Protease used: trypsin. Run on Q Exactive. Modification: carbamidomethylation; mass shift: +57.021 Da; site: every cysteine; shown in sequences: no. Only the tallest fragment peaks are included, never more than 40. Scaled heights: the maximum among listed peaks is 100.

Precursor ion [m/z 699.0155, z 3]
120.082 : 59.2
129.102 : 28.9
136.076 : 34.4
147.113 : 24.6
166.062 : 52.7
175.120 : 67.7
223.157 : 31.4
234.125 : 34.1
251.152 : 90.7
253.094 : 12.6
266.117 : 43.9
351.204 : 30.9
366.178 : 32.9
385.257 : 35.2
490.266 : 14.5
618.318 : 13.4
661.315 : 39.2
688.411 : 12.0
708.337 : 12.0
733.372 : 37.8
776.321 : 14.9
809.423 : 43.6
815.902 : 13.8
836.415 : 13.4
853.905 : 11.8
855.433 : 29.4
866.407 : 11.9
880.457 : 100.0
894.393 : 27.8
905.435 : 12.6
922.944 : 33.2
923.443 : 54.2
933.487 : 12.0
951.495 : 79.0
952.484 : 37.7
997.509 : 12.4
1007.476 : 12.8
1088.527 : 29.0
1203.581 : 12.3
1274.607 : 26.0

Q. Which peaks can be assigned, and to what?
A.
175.12,y1 +R
809.42,y7
880.46,y8 +A
951.50,y9 +A
1203.58,y11 +DH
1274.61,y12 +A
815.90,y15^2 +NEL
922.94,y17^2 +DV
251.15,b2 +LH
366.18,b3 +D
708.34,b6 +VNE
1007.48,b9 +LAD
933.49,y9-18
223.16,a2
253.09,HD internal
120.08,immonium F
923.44,y17^2 iso1

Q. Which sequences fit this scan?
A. LHDVNELADHAASAFETVR (almost certain)

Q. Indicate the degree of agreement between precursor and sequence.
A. The mass error is +5.6 ppm, as the calculated m/z is 699.0116.

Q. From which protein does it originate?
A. Protein ADP-ribosyltransferase PARP3 (PARP3, Q9FK91), residues 540 to 558; number of other genes with the same peptide: 4.